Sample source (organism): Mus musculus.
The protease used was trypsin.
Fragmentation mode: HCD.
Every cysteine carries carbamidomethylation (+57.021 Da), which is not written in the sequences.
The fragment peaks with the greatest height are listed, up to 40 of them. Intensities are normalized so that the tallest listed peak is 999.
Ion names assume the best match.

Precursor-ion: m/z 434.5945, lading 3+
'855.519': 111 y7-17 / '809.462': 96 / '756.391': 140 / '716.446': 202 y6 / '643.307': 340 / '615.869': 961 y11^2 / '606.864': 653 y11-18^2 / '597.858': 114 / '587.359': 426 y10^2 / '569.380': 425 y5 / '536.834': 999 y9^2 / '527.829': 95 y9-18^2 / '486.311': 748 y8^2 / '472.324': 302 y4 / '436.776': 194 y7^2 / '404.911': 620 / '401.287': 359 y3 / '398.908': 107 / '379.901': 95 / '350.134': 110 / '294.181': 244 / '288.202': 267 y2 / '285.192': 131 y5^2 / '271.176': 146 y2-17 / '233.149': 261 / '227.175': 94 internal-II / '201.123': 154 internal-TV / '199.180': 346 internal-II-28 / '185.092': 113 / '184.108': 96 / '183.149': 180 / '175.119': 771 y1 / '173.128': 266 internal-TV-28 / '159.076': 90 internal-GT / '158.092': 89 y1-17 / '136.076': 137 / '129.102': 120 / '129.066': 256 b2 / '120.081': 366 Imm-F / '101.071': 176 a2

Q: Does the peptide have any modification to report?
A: Modifications to report: none.

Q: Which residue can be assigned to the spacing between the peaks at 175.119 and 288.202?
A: That is a gap of 113.083, so it matches leucine or isoleucine (L/I) (residue mass 113.084).

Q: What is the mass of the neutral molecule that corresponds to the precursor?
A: 1300.762 Da, i.e. (m/z − 1.00728) × 3.

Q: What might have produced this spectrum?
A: AGTTVRFPAIIR, 99%

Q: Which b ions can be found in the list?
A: b2.

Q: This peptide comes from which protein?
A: Titin (Ttn, A2ASS6), residues 19313 to 19324.